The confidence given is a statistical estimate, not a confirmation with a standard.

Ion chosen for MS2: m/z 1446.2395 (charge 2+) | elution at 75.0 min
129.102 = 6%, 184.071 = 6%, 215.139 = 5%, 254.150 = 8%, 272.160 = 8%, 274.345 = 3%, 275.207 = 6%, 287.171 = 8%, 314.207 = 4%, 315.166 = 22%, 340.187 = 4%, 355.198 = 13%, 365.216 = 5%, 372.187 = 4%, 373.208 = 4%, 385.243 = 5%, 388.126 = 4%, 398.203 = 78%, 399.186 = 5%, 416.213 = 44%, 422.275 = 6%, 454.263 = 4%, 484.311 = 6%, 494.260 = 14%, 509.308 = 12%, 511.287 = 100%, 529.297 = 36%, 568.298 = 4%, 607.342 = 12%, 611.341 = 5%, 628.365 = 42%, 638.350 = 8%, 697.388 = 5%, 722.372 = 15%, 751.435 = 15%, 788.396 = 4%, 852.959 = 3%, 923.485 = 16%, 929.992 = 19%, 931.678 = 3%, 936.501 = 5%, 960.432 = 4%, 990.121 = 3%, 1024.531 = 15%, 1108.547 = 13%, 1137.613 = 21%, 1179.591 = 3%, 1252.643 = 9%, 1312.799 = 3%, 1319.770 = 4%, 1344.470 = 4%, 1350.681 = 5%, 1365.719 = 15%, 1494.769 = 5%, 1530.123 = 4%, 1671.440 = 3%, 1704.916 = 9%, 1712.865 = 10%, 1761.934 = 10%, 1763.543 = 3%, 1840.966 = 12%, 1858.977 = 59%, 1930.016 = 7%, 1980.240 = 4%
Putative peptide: (carb)-TGLTLVC(cam)SSAPGPLELDLTGDLESFKK - 0.99
Monoisotopic mass: 2890.4634 Da
Intensity explained: 83%
Taxon: Homo sapiens
Neutral mass: 2890.464 Da
Order not shown by the fragments: T1-L3, P13-L14, G20-D21
Peak labels: 129.102 [y1-H2O] | 184.071 [b2-H2O] | 215.139 [internal-LT] | 254.150 [internal-GLT-H2O] | 272.160 [internal-GLT] | 275.207 [y2] | 287.171 [a3] | 314.207 [internal-TLV] | 315.166 [b3] | 340.187 [internal-PLE] | 365.216 [internal-PGPL] | 385.243 [internal-GLTL] | 398.203 [b4-H2O] | 416.213 [b4] | 422.275 [y3] | 494.260 [internal-PGPLE] | 509.308 [y4] | 511.287 [b5-H2O] | 529.297 [b5] | 568.298 [internal-PLELD] | 607.342 [internal-PGPLEL] | 628.365 [b6] | 638.350 [y5] | 751.435 [y6] | 788.396 [b7] | 852.959 [y15^2] | 923.485 [y8] | 929.992 [y17^2] | 1024.531 [y9] | 1137.613 [y10] | 1252.643 [y11] | 1365.719 [y12] | 1494.769 [y13] | 1704.916 [y15] | 1761.934 [y16] | 1840.966 [y17-H2O] | 1858.977 [y17] | 1930.016 [y18]

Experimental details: The sample originates from Homo sapiens. Sample conditions: clinical group: histologically normal; time: adult; material: CD4+ T cells; extract: basic reversed-phase peptide fractionation; method: basic reversed-phase fractionation, LTQ Orbitrap Elite; fraction: 15. MS/MS fragmentation: HCD.